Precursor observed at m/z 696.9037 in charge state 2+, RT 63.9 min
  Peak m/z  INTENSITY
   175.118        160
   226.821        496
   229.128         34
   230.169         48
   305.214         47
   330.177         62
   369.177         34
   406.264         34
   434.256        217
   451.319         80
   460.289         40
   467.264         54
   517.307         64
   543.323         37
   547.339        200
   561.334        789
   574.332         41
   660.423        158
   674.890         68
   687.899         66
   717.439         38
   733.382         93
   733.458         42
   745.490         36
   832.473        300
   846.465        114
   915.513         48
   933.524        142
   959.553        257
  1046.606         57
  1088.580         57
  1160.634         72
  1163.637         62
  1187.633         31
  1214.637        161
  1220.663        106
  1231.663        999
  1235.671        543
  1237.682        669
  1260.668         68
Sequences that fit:
1) (tmtpro)-ELIGDTLTAR 0.99
Elemental formula: C54[13C]7H106N14[15N]2O20 | Mass error: -1.2 ppm | Backbone bonds with an ion: 8 of 9 | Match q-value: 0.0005 | Measured neutral mass: 1391.793 Da | Order not shown by the fragments: T8-A9
Annotation: 175.118 (y1), 229.128 (y2-NH3), 305.214 (cleaved tag), 330.177 (y3-NH3), 406.264 (a1), 434.256 (b1), 460.289 (y4), 543.323 (y5-H2O), 547.339 (b2), 561.334 (y5), 660.423 (b3), 687.899 (precursor-H2O(2+)), 717.439 (b4), 733.382 (y7), 832.473 (b5), 846.465 (y8), 915.513 (b6-H2O), 933.524 (b6), 959.553 (y9), 1046.606 (b7)

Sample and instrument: Proteolysis: trypsin. Mass spectrometer used: Orbitrap Fusion Lumos.